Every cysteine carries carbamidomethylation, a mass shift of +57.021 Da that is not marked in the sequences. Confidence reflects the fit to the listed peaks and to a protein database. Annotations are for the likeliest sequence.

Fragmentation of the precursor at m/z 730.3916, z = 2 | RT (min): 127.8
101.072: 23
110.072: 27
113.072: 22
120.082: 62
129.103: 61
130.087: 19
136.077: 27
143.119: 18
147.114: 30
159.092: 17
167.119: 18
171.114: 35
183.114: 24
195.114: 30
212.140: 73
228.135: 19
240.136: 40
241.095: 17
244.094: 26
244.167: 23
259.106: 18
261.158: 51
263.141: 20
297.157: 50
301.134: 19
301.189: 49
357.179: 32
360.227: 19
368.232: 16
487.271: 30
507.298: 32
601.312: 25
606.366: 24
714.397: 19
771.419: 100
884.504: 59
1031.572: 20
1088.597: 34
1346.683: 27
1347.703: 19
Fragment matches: 771.419 is y7+, 120.082 is F immonium, 129.103 is y1-H2O+, 884.504 is y8+, 301.189 is y3+, 171.114 is b2+, 1088.597 is y10+, 147.114 is y1+, 487.271 is y4+, 1346.683 is y14+, 601.312 is y5+, 244.167 is y2+, 1031.572 is y9+, 130.087 is y1-NH3+, 714.397 is y6+, 228.135 is b3+, 301.134 is int(NW), 143.119 is a2+, 259.106 is int(GGGS), 159.092 is W immonium
Rank 1: IGGGSGFLGLNWGPK
How sure: confident
Close rivals: none close
Molecular formula: C68H102N18O18
Calculated monoisotopic mass: 1458.7619 Da
Backbone bonds with an ion: 13 of 14
Source protein: Mitochondrial import inner membrane translocase subunit TIM21 (TIM21, Q59VW7)
Neutral mass: 1458.769 Da

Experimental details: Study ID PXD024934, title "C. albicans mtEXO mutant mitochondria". The sample comes from Candida albicans. The study examines how loss of the main mitochondrial RNA-degrading complex (mtEXO) changes the mitochondrial proteome of Candida albicans. Proteins from mitochondria isolated from mutant and control strains were compared by LC-MS/MS. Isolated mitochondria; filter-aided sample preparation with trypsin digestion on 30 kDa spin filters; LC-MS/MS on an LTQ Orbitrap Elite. The sample: material: isolated mitochondria; extract: FASP trypsin digest. The peptides come from proteins digested with trypsin. The instrument was LTQ Orbitrap Elite, and the fragmentation method was HCD.